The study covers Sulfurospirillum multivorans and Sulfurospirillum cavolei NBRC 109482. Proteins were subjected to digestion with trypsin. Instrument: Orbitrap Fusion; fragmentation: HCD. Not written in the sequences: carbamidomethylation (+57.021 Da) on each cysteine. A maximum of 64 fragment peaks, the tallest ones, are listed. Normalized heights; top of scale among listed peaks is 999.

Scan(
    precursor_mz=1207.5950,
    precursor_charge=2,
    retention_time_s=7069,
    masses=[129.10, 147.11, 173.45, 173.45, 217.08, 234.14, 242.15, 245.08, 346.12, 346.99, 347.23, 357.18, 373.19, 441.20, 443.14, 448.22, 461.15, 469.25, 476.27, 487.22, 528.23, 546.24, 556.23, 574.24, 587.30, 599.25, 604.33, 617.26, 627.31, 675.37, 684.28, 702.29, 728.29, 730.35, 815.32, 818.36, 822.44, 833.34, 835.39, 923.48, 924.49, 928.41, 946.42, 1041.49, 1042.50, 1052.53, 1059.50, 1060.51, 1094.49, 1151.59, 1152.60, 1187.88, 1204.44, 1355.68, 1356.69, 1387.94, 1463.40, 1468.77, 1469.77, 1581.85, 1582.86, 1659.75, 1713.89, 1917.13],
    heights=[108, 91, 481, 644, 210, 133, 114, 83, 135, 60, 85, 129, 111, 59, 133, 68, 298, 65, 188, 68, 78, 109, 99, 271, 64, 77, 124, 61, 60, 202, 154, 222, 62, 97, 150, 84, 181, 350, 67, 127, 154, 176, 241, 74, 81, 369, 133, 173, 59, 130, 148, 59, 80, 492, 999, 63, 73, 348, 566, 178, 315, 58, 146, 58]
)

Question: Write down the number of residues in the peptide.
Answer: Residue count: 21.

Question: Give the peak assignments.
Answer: 147.11 (y1+) | 234.14 (y2+) | 347.23 (y3+) | 476.27 (y4+) | 604.33 (y5+) | 675.37 (y6+) | 822.44 (y7+) | 923.48 (y8+) | 1052.53 (y9+) | 1151.59 (y10+) | 1355.68 (y12+) | 1468.77 (y13+) | 1581.85 (y14+) | 217.08 (b2+) | 346.12 (b3+) | 461.15 (b4+) | 574.24 (b5+) | 702.29 (b6+) | 833.34 (b7+) | 946.42 (b8+) | 1059.50 (b9+) | 129.10 (y1-H2O+) | 587.30 (y5-NH3+) | 443.14 (b4-H2O+) | 556.23 (b5-H2O+) | 684.28 (b6-H2O+) | 815.32 (b7-H2O+) | 928.41 (b8-H2O+) | 1041.49 (b9-H2O+) | 546.24 (a5+) | 242.15 (internal-LQ) | 245.08 (internal-ED) | 357.18 (internal-DLQ) | 373.19 (internal-LQM) | 448.22 (internal-TFAQ) | 1042.50 (b9-H2O+ 13C) | 1060.51 (b9+ 13C) | 1152.60 (y10+ 13C) | 1469.77 (y13+ 13C) | 1582.86 (y14+ 13C)

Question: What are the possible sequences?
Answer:
1. SEEDLQMLLFGVETFAQELSK 99%

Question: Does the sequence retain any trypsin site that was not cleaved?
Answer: No site was missed.

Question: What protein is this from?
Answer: Ribosomal protein L11 methyltransferase (prmA, A0AA86ANE5, Sulfurospirillum multivorans), residues 42 to 62.

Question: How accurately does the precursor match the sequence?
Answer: The calculated m/z equals 1207.5934; accordingly, the error equals +1.3 ppm.

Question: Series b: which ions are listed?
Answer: b2, b3, b4, b5, b6, b7, b8 and b9.